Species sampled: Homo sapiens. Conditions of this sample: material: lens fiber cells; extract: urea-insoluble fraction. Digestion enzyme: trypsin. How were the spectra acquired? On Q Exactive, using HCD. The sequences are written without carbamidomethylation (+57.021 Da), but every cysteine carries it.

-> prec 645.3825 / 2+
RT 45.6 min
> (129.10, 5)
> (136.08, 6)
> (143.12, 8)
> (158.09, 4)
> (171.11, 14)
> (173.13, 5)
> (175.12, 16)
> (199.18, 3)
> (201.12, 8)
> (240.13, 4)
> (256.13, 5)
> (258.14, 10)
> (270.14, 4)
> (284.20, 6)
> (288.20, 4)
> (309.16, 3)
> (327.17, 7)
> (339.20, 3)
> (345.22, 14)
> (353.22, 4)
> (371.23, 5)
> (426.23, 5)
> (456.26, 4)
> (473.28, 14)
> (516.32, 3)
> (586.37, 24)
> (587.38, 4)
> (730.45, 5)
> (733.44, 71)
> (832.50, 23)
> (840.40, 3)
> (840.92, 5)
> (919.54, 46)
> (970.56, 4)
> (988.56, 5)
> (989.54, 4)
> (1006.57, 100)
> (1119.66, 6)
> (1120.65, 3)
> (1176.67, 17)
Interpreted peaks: {"y1+": 175.12, "y2+": 288.20, "y3+": 345.22, "y4+": 473.28, "y5+": 586.37, "y6+": 733.44, "y7+": 832.50, "y8+": 919.54, "y9+": 1006.57, "y10+": 1119.66, "y11+": 1176.67, "b2+": 171.11, "b3+": 284.20, "b4+": 371.23, "y1-NH3+": 158.09, "y4-NH3+": 456.26, "y9-H2O+": 988.56, "y9-NH3+": 989.54, "b4-H2O+": 353.22, "a2+": 143.12, "int. IS-CO": 173.13, "int. IS": 201.12, "int. GIS-H2O": 240.13, "int. GIS": 258.14}
Peptide candidates:
1) LGISSVFLQGLR (confidence 99%)
Precursor error: +0.1 ppm
Matched intensity: 86%
Cleavages seen: 11 of 11
From protein: Phakinin (BFSP2, Q13515)
Location: 78-89
Protein's organism: Homo sapiens
Termini: one end was not made by the enzyme
Order taken from the database: none